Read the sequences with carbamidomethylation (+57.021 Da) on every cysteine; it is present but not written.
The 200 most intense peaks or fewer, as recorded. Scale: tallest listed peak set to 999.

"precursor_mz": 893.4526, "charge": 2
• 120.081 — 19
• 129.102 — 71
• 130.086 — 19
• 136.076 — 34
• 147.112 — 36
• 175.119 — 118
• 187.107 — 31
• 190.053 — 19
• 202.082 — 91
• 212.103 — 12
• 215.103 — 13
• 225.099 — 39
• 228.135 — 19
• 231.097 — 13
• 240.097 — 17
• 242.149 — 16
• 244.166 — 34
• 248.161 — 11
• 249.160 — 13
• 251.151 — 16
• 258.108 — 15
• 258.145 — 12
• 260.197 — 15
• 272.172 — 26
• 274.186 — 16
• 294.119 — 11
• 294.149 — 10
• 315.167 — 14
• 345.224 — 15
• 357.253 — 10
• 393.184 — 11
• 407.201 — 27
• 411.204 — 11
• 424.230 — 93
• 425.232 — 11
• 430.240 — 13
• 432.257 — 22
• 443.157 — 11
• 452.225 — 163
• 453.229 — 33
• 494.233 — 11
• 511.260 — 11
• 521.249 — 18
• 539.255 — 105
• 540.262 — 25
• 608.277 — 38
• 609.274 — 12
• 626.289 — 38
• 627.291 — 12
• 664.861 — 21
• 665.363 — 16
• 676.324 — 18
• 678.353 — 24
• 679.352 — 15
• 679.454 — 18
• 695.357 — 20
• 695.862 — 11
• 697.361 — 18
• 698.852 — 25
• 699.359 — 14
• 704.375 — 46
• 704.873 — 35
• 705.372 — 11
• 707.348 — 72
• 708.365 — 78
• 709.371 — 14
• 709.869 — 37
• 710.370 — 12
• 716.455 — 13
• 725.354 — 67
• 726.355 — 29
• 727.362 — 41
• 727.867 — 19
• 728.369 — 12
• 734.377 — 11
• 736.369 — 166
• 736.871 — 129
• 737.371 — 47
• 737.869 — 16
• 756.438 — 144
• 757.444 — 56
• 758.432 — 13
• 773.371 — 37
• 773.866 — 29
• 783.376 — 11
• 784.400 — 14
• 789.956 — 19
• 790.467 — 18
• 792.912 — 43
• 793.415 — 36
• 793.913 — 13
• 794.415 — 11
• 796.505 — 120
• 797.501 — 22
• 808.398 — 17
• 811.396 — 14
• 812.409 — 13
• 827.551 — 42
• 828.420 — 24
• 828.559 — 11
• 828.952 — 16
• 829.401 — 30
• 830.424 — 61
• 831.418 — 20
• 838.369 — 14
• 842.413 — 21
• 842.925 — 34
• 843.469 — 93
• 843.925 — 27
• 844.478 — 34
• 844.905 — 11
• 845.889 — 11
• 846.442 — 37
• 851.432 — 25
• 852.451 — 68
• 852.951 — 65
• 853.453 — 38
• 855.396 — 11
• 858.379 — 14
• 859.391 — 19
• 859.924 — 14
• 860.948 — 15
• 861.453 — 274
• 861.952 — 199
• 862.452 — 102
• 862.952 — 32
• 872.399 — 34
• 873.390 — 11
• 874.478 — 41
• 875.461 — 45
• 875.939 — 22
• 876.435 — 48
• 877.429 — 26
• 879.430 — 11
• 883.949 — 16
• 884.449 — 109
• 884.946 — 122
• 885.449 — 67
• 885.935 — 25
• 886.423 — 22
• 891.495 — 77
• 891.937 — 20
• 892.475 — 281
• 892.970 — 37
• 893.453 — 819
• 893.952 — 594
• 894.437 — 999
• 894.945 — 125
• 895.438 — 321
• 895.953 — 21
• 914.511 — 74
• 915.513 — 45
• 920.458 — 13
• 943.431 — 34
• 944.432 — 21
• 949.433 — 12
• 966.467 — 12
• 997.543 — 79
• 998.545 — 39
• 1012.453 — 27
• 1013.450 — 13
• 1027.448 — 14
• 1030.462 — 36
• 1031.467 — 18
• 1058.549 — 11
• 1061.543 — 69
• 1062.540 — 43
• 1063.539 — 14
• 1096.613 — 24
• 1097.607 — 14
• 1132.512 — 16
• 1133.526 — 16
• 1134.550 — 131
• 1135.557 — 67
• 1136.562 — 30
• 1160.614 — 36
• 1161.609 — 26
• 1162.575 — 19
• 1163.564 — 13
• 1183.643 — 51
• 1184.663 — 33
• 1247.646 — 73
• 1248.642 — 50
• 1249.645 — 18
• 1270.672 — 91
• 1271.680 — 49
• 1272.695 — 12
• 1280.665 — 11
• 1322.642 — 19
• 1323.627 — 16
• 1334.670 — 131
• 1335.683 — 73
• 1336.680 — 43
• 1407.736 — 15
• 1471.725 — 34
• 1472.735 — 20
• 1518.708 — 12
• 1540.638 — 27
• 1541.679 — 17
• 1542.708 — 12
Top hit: SNIHSSVM(ox)ASPGGLSAVR - very high, 99%
Modifications: oxidation on M8; Formula: C73H124N24O26S; Calculated monoisotopic mass: 1784.8839 Da; Precursor mass error: +3.8 ppm; Backbone bonds with an ion: 13 of 17; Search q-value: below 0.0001; Protein's organism: Homo sapiens; Residues the ladder does not order: S1-N2, P11-L14
Marked peaks:
175.119 y1+
187.107 int SV
202.082 b2+
212.103 int PGG
225.099 int HS
228.135 int NI
251.151 int IH
258.145 int GLS
274.186 y2+
315.167 b3+
345.224 y3+
424.230 a4+
425.232 a4+ isotope
432.257 y4+
452.225 b4+
453.229 b4+ isotope
511.260 a5+
521.249 b5-H2O+
539.255 b5+
540.262 b5+ isotope
608.277 b6-H2O+
626.289 b6+
627.291 b6+ isotope
697.361 a7+
704.375 y15-CH4SO++
704.873 y15-CH4SO++ isotope
705.372 y15-CH4SO++ 2nd isotope
707.348 b7-H2O+
725.354 b7+
726.355 b7+ isotope
727.362 y15-H2O++
727.867 y15-H2O++ isotope
728.369 y15-H2O++ 2nd isotope
736.369 y15++
736.871 y15++ isotope
737.371 y15++ 2nd isotope
737.869 y15++ 3rd isotope
756.438 y8+
757.444 y8+ isotope
784.400 y16-NH3++
792.912 y16++
793.415 y16++ isotope
793.913 y16++ 2nd isotope
794.415 y16++ 3rd isotope
808.398 b8-CH4SO+
843.469 y9+
844.478 y9+ isotope
861.453 parent-CH4SO++
861.952 parent-CH4SO++ isotope
862.452 parent-CH4SO++ 2nd isotope
862.952 parent-CH4SO++ 3rd isotope
872.399 b8+
879.430 b9-CH4SO+
884.449 parent-H2O++
884.946 parent-H2O++ isotope
885.449 parent-H2O++ 2nd isotope
893.453 parent++
893.952 parent++ isotope
914.511 y10+
915.513 y10+ isotope
943.431 b9+
944.432 b9+ isotope
966.467 b10-CH4SO+
997.543 y11-CH4SO+
998.545 y11-CH4SO+ isotope
1012.453 b10-H2O+
1013.450 b10-H2O+ isotope
1030.462 b10+
1031.467 b10+ isotope
1061.543 y11+
1062.540 y11+ isotope
1063.539 y11+ 2nd isotope
1096.613 y12-CH4SO+
1097.607 y12-CH4SO+ isotope
1160.614 y12+
1161.609 y12+ isotope
1183.643 y13-CH4SO+
1247.646 y13+
1248.642 y13+ isotope
1249.645 y13+ 2nd isotope
1270.672 y14-CH4SO+
1271.680 y14-CH4SO+ isotope
1334.670 y14+
1335.683 y14+ isotope
1336.680 y14+ 2nd isotope
1407.736 y15-CH4SO+
1471.725 y15+
1472.735 y15+ isotope

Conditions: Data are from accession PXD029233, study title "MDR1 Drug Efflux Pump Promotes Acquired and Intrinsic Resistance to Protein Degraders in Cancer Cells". Sample species: Homo sapiens. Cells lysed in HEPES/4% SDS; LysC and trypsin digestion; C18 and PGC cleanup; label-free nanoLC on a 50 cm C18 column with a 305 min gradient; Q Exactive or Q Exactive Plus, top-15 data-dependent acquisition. Proteolysis was carried out with trypsin. Which fragmentation method? HCD.